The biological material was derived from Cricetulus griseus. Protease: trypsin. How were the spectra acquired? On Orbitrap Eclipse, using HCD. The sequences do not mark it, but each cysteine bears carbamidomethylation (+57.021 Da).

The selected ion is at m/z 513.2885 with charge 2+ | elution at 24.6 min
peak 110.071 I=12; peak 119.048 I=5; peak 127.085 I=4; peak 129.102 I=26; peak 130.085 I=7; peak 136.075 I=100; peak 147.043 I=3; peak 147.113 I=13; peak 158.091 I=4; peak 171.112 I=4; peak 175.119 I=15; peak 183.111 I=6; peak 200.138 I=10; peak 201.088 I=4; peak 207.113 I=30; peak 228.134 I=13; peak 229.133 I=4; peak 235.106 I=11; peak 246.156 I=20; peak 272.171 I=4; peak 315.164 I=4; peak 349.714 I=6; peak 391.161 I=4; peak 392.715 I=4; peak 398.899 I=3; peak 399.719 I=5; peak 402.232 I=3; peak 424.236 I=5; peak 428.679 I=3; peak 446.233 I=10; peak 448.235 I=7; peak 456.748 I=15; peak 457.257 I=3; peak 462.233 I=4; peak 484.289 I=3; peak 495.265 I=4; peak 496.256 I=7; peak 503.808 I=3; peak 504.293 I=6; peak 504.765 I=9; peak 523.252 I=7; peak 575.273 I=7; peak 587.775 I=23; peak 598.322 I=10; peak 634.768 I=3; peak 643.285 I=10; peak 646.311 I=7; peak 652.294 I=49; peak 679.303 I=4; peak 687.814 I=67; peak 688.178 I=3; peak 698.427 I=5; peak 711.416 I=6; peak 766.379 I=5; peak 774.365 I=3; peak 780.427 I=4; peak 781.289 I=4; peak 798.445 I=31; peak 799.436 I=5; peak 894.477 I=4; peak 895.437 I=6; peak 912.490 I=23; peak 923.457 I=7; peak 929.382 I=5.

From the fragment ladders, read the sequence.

The precursor ion at m/z 513.2885 carries charge 2+, so its neutral mass is 1024.562 Da.

Start at 19.018 (water plus a proton) and follow the y series from the C-terminus:
y1 147.113: +128.095 = K
y(n) 484.289: +337.176 = residues not identified by this step
y(n) 598.322: +114.033 = N
y(n) 711.416: +113.094 = L/I
y(n) 798.445: +87.029 = S
y(n) 912.490: +114.045 = N
Going from the last y ion to the whole peptide (MH+): 113.08 = L/I

Beginning at a proton (1.007), read the b ions from the N-terminus:
b2 228.134: +227.127 = tentatively A + R, or L/I + N, or Q + V, order unknown
b3 315.164: +87.030 = S
b(n) 766.379: +451.215 = residues not identified by this step
MH+ less water exceeds the last b ion by 241.18, corresponding to tentatively K + L/I, order unknown

The complement of y 484.289 lies 224.09 from b 766.379: tentatively H + S, order unknown
The complement of y 147.113 lies 113.08 from b 766.379: L/I

That gives LNSLN{224.09}LK; these steps do not settle the rest. I and L are not distinguished.

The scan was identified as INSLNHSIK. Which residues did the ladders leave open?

- HS: calculated 224.091, observed 224.09
Peptide mass: 1024.567 Da (calculated).

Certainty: 99%
Marked peaks:
110.071,immonium H
129.102,y1-H2O
130.085,y1-NH3
147.113,y1
200.138,a2
228.134,b2
315.164,b3
399.719,y7++
448.235,y8-NH3++
456.748,y8++
484.289,y4
504.293,precursor-H2O++
598.322,y5
711.416,y6
766.379,b7
780.427,y7-H2O
798.445,y7
894.477,y8-H2O
912.490,y8